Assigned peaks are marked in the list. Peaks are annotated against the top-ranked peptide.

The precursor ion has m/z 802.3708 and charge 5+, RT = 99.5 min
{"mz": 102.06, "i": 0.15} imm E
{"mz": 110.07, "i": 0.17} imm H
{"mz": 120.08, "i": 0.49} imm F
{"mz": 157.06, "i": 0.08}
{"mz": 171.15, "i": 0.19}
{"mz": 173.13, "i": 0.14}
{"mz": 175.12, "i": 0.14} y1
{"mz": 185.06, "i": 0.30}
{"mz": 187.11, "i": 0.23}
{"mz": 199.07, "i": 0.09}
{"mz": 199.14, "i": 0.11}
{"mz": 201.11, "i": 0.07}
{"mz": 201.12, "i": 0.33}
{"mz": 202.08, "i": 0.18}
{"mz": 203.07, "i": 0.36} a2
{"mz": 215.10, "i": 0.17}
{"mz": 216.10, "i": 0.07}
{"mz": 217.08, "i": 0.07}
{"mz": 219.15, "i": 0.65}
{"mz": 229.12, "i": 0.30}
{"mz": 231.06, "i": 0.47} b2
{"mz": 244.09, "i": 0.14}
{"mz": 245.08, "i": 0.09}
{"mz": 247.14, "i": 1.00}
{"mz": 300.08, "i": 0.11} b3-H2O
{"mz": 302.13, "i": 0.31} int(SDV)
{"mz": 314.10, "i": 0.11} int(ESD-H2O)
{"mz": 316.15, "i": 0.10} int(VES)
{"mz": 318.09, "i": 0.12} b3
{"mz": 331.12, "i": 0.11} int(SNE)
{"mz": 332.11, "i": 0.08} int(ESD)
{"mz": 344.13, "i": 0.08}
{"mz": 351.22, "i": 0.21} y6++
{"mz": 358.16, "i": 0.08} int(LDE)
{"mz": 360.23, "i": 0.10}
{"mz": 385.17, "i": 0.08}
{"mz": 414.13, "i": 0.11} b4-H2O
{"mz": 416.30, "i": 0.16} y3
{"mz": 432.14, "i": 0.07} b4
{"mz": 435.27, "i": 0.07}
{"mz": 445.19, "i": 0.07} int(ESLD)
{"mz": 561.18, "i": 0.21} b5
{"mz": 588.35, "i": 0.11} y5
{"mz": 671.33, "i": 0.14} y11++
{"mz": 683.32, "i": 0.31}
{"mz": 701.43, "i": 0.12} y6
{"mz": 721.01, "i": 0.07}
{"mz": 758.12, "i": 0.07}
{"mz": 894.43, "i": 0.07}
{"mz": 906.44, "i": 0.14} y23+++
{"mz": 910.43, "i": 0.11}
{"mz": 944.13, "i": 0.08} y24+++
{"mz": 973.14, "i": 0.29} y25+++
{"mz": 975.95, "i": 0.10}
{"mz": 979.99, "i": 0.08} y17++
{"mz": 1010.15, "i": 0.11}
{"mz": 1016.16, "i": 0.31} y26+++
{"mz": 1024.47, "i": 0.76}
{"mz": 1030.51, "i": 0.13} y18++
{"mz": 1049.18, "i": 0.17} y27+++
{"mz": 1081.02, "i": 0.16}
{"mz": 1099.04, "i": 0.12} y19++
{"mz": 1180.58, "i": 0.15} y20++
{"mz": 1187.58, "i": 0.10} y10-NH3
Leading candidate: DDSNESDVVESLDEIYHTGTFAQIHEMQDLGDKLR via the M+1 peak - good, 90%
Molecular formula: C169H260N46O65S; Explained intensity: 47%; Cleavages seen: 18 of 34; Protein: Lon protease homolog, mitochondrial (LONP1, P36776); Protein positions: 171-205; Organism: Homo sapiens; Order not shown by the fragments: S6-V8, D13-I15, G19-I24, H25-D29, G31-D32, K33-L34

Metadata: Sample organism: Homo sapiens. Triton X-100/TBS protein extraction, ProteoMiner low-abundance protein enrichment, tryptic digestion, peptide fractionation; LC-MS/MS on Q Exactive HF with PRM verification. The protein sample was treated with trypsin for digestion. The spectra were recorded with HCD fragmentation.